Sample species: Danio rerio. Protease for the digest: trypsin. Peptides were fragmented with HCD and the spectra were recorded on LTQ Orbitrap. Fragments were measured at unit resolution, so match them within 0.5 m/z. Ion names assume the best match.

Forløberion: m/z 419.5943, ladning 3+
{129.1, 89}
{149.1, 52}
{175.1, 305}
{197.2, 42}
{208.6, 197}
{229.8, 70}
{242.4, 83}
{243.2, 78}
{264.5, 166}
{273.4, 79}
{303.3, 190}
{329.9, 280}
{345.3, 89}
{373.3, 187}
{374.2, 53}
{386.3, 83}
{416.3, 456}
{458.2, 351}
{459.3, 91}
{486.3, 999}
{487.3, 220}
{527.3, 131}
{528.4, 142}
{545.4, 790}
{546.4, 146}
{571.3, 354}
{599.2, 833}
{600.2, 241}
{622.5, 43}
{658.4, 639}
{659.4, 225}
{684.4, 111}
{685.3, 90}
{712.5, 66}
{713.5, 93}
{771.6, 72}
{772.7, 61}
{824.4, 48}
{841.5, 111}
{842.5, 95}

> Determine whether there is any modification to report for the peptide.
Modifications to report: none.

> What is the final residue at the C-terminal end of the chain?
The residue is lysine (K).

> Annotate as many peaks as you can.
416.3,y(4)
545.4,y(5)
273.4,y(5)^2
242.4,b(2)
712.5,b(6)
841.5,b(7)
129.1,y(1)-H2O
528.4,y(5)-NH3
527.3,b(9)^2 or y(5)-H2O
546.4,y(5) M+1

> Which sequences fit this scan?
KLRSLNEVLGK - almost certain, 99%

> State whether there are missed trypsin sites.
It contains 2, located after K1 and R3.

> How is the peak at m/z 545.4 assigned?
The m/z 545.4 peak is y(5), meaning the last 5 residues (EVLGK), charge 1+.

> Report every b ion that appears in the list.
b2, b6 and b7.